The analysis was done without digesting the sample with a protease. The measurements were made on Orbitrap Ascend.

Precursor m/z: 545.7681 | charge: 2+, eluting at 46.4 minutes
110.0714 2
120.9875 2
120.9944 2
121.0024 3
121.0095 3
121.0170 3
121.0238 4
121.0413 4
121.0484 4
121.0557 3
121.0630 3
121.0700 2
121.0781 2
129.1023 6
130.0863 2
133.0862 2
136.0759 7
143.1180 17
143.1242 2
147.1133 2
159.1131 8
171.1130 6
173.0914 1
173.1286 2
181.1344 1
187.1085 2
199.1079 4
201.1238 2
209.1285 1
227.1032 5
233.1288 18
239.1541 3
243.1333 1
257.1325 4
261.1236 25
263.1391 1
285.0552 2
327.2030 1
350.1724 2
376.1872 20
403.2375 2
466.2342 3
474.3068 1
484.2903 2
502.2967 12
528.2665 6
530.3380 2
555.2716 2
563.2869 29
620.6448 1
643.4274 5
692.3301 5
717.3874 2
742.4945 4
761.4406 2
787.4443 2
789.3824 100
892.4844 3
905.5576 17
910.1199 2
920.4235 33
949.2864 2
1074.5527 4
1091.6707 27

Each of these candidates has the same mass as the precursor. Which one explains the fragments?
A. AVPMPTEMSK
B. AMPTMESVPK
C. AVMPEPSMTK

C. b and y ions matched to peaks: 4 for A, 1 for B and 7 for C.

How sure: 0.99
Annotated peaks: {"y1-H2O": 129.1023, "y1-NH3": 130.0863, "a2": 143.1180, "y1": 147.1133, "b2": 171.1130, "int. PE-CO": 199.1079, "int. PE": 227.1032, "y4": 466.2342, "y5": 563.2869, "y6": 692.3301, "y7": 789.3824, "y8": 920.4235}